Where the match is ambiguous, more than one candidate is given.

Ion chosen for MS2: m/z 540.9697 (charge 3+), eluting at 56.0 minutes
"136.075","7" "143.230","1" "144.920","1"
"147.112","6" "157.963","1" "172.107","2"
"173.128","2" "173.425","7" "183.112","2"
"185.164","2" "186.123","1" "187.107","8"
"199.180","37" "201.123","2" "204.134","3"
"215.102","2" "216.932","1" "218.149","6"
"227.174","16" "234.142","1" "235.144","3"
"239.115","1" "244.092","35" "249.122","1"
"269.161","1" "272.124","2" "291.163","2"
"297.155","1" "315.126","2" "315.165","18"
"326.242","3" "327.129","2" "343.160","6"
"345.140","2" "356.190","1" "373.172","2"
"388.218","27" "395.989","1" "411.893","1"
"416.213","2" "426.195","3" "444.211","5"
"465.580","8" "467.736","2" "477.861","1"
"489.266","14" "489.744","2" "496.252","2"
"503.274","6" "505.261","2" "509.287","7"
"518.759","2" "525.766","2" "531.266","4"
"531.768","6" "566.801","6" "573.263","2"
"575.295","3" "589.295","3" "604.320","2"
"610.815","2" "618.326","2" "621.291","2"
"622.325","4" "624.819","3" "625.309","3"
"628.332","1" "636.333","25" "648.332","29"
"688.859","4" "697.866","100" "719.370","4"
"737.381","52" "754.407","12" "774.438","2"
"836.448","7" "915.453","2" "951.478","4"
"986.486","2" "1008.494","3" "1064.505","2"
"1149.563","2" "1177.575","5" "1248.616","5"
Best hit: LIVYDKDRESAIAK - very high
Modified residues: none; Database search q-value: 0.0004; Measured neutral mass: 1619.887 Da; Order not fixed by the main ion series: Y4-D5, K6-D7, R8-E9, S10-I12
Explained peaks:
mz,ion
147.11,y1
218.15,y2
774.44,y7
509.29,y9(2+)
648.33,y11(2+)
697.87,y12(2+)
465.58,y12(3+)
754.41,y13(2+)
503.27,y13(3+)
227.17,b2
326.24,b3
566.80,b9(2+)
201.12,y2-NH3
688.86,y12-H2O(2+)
199.18,a2
136.08,immonium Y

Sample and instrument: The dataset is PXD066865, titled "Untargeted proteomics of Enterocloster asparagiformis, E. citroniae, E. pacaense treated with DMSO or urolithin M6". The sample: material: cell lysate; treatment: vehicle (DMSO); time: 4 h. The digestion used trypsin. Run on Orbitrap Fusion.